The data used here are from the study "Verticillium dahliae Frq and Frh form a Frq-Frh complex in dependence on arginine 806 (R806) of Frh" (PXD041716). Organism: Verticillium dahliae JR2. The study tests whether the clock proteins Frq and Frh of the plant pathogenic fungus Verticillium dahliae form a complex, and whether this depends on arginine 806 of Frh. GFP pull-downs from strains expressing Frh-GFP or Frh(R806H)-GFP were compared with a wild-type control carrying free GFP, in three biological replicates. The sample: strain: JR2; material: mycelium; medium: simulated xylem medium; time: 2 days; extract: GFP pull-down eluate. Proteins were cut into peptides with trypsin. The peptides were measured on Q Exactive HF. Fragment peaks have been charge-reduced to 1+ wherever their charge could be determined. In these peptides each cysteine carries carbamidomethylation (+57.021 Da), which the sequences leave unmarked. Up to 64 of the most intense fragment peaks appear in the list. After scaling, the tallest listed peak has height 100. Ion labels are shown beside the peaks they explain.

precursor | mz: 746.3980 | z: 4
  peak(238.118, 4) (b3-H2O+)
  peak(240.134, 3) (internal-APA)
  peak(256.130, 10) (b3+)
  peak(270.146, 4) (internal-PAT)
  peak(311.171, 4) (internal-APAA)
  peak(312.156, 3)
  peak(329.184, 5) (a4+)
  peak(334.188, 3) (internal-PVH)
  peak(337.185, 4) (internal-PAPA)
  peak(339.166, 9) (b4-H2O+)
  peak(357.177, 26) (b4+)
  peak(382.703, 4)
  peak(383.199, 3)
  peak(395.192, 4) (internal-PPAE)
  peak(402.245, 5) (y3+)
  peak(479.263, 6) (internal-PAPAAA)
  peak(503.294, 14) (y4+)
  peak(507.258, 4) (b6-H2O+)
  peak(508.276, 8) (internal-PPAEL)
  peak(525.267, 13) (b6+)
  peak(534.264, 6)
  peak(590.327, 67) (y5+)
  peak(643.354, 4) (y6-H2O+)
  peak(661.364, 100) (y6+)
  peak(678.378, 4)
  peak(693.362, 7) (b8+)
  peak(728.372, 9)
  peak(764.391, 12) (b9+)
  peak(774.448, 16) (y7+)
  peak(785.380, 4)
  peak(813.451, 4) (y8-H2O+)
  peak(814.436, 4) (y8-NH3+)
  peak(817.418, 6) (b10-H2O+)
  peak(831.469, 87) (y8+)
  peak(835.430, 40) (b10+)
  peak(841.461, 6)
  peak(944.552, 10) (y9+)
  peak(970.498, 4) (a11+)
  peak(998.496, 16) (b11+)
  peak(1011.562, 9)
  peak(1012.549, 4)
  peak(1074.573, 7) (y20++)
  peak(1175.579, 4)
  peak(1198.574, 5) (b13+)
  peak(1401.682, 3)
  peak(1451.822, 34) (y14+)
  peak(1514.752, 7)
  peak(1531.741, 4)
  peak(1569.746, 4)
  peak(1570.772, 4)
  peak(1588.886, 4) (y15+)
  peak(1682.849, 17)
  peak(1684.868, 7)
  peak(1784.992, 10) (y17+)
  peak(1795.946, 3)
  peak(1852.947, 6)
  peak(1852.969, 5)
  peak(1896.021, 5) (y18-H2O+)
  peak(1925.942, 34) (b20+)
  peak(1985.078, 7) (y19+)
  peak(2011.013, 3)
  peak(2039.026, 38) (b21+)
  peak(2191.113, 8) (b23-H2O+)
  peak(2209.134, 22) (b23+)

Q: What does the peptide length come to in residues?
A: Length: 30 residues.

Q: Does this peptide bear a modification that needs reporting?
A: No reportable modification.

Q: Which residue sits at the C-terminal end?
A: R, that is, arginine.

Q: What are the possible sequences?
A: {"SPATPAPAAAYAEPVHPPAELLGIASTNLR": 0.99}

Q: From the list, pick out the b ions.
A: b3, b4, b6, b8, b9, b10, b11, b13, b20, b21 and b23.

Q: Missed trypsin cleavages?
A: There are none.